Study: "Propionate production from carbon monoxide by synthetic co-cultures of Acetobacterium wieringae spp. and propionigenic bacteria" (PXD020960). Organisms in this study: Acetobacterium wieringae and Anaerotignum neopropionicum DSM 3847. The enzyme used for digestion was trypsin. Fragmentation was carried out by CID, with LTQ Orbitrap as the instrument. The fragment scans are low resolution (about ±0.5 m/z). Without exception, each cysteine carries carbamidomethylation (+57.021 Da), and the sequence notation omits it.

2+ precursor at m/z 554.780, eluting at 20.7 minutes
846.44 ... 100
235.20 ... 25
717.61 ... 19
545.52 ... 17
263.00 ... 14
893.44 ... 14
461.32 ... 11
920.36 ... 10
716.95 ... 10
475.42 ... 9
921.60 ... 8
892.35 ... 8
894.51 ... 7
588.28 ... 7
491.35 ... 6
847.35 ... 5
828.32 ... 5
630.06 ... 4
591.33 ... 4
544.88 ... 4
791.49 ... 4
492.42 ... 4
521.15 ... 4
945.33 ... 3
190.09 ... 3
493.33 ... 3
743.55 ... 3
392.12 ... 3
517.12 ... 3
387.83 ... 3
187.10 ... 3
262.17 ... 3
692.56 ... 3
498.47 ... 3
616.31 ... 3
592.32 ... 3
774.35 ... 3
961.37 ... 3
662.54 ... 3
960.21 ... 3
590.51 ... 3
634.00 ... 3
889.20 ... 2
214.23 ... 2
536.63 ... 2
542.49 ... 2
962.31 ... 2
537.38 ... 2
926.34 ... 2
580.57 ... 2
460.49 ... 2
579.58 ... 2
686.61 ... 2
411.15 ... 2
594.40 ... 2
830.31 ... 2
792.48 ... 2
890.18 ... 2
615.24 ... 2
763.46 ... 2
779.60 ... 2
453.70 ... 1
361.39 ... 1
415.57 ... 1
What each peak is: 262.17: y2+, 475.42: y4+, 588.28: y5+, 717.61: y6+, 846.44: y7+, 263.00: b2+, 392.12: b3+, 521.15: b4+, 828.32: y7-H2O+, 616.31: b5-H2O+, 235.20: a2+, 545.52: p-H2O++
What it could be:
1) YVEELNVDK (confidence 0.99)
Mods: none | Theoretical neutral mass: 1107.5448 Da | Source protein: V-type ATP synthase alpha chain (ntpA, A0A136WD36) | Residues: 559-567 | Protein's organism: Anaerotignum neopropionicum | Precursor neutral mass: 1107.545 Da | Order not shown by the fragments: Y1-V2, N6-V7, D8-K9